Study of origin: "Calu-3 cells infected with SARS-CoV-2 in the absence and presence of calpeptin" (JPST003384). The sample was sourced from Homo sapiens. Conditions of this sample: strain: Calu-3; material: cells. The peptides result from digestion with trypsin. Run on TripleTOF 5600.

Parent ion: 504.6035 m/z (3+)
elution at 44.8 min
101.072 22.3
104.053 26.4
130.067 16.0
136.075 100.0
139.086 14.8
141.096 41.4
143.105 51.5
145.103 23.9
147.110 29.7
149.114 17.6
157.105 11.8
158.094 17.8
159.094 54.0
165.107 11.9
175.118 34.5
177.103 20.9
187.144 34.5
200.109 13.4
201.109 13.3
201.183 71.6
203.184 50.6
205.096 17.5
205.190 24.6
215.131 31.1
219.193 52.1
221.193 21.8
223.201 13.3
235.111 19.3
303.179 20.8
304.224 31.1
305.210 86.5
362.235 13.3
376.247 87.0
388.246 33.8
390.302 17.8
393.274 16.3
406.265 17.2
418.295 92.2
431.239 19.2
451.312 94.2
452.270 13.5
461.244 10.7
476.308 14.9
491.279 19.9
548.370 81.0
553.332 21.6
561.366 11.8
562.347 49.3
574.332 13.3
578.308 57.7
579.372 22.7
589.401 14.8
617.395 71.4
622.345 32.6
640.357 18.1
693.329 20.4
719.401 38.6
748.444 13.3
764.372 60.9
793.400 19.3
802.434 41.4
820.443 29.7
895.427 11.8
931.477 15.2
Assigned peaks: 175.118 -> y1+ +R, 303.179 -> y3+ +AG, 431.239 -> y4+ +Q, 578.308 -> y5+ +F, 693.329 -> y6+ +D, 764.372 -> y7+ +A, 376.247 -> b1+ +[iTRAQ8plex]-A, 617.395 -> b3+ +QL, 748.444 -> b4+ +M, 158.094 -> y1-NH3+, 802.434 -> b5-NH3+, 476.308 -> a2+, 589.401 -> a3+, 101.072 -> imm Q, 104.053 -> imm M
Peptide call: [iTRAQ8plex]-AQLMADFQAGR
How sure: firm
Share of listed intensity explained: 25%
Backbone bonds with an ion: 8 of 10
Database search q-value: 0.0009
Protein: Plectin (PLEC, Q15149)
Protein's organism: Homo sapiens